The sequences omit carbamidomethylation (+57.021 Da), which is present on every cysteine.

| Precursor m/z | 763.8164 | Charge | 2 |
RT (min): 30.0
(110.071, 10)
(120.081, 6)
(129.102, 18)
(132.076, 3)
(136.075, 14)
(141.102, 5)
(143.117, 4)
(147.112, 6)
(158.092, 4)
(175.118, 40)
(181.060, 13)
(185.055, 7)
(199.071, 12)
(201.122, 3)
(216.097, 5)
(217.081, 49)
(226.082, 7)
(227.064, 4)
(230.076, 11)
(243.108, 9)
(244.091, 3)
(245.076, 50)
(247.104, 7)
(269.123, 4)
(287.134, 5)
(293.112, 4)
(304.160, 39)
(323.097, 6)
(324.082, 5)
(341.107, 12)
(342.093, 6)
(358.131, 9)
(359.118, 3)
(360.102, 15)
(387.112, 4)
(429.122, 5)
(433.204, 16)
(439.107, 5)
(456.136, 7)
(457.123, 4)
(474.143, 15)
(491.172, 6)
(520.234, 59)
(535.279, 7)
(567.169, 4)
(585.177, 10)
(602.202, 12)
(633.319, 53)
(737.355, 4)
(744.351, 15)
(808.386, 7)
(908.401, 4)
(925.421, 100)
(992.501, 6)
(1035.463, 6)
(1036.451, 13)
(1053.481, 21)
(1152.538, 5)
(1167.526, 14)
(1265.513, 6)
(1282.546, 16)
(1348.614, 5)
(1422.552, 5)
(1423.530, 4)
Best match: DEDNQYELSEER
How sure: 0.99
Other candidates: nothing close
Modifications: none
Molecular formula: C61H91N17O29
Calculated mass: 1525.6169 Da
Precursor error: +0.9 ppm
Share of listed intensity explained: 77%
Cleavages seen: 9 of 11
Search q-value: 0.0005
Taxon: Phaeodactylum tricornutum
Neutral mass: 1525.618 Da
Residues whose order the peaks leave open: D1-E2, Y6-E7
Peak assignments: {"136.08": "imm(Y)", "158.09": "y1-17", "175.12": "y1", "201.12": "LS internal", "217.08": "a2", "227.06": "b2-18", "230.08": "DN internal", "243.11": "NQ internal", "245.08": "b2", "287.13": "y2-17", "293.11": "YE internal", "304.16": "y2", "341.11": "EDN-18 internal", "342.09": "b3-18", "358.13": "DNQ internal", "359.12": "EDN internal", "360.10": "b3", "433.20": "y3", "456.14": "b4-18", "474.14": "b4", "520.23": "y4", "585.18": "b5-17", "602.20": "b5", "633.32": "y5", "744.35": "y6-18", "908.40": "y7-17", "925.42": "y7", "1035.46": "y8-18", "1036.45": "y8-17", "1053.48": "y8", "1167.53": "y9", "1265.51": "y10-17", "1282.55": "y10"}

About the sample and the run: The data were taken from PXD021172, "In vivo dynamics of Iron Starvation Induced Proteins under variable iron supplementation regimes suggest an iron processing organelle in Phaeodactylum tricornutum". This sample is of Phaeodactylum tricornutum origin. Proteolysis: trypsin. MS/MS acquired on Q Exactive Plus.